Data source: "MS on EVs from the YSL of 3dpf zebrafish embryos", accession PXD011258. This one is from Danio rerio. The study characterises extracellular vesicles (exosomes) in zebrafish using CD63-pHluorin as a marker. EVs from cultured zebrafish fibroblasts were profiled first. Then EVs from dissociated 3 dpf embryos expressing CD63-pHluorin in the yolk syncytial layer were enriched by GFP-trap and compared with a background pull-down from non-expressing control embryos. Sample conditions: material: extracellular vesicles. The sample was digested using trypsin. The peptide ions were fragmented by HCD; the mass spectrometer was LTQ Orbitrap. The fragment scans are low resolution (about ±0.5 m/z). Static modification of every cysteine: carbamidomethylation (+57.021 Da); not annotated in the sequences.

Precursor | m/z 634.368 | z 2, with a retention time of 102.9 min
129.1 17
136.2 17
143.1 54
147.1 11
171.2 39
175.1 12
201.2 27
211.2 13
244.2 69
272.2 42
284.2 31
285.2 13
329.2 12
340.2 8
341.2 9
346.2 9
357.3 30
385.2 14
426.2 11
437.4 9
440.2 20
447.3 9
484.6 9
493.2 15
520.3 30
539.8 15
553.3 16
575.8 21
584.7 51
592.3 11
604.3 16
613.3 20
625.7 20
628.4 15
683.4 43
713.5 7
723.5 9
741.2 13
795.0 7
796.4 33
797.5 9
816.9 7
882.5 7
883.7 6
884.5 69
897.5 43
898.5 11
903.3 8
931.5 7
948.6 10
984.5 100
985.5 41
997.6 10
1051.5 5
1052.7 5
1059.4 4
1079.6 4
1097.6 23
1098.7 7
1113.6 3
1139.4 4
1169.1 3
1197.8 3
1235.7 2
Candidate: GLISTIYYLPK (almost certain)
Calculated monoisotopic mass: 1266.7224 Da; Explained intensity: 54%; Bonds covered: 9 of 10; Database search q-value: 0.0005; Protein's organism: Danio rerio; Precursor neutral mass: 1266.721 Da; Stretches of unproven order: G1-L2
Peak assignments: 984.5 y8; 244.2 y2; 143.1 a2; 683.4 y5; 897.5 y7; 985.5 y8 isotope; 171.2 b2; 796.4 y6; 284.2 b3; 357.3 y3; 520.3 y4; 1097.6 y9; 625.7 precursor-H2O++; 440.2 y7-H2O++; 136.2 immonium Y; 129.1 y1-H2O; 898.5 y7 isotope; 147.1 y1; 797.5 y6 isotope; 340.2 y3-NH3; 1098.7 y9 isotope; 1079.6 y9-H2O